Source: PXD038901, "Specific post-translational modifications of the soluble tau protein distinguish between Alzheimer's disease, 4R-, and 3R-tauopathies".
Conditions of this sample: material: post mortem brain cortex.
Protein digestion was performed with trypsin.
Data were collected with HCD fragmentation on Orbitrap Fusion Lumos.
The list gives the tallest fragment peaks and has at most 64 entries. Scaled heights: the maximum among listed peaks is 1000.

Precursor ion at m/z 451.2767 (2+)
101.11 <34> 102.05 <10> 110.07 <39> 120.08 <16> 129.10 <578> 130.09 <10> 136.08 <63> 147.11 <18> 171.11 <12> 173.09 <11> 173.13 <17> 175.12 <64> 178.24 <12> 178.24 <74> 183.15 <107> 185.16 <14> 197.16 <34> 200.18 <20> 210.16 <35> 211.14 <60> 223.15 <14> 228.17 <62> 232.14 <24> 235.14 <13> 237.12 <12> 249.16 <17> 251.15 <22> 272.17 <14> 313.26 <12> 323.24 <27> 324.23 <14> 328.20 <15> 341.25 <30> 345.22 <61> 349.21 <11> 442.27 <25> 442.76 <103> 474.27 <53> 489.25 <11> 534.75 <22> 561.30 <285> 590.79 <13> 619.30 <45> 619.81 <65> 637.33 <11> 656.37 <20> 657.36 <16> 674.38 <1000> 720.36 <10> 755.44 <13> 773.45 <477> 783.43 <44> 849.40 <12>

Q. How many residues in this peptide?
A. Its length is 8 residues.

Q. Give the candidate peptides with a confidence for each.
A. KVLSELGR (prob. 99%)

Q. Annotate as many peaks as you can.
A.
674.38: y6+
773.45: y7+
561.30: y5+
442.76: precursor-NH3++
175.12: y1+
228.17: b2+
345.22: y3+
211.14: b2-NH3+
474.27: y4+
210.16: b2-H2O+
101.11: a1+
341.25: b3+
323.24: b3-H2O+
442.27: precursor-H2O++
232.14: y2+
200.18: a2+
656.37: y6-H2O+
657.36: y6-NH3+
328.20: y3-NH3+
324.23: b3-NH3+
755.44: y7-H2O+
313.26: a3+
171.11: int(LG)
102.05: immonium E

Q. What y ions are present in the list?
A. y1, y2, y3, y4, y5, y6 and y7.

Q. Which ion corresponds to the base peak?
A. Ion y6+ is the peak at m/z 674.38: the last 6 residues (LSELGR), charge 1+.

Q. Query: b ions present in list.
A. b2 and b3.

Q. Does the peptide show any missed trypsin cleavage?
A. missed=1; after K1.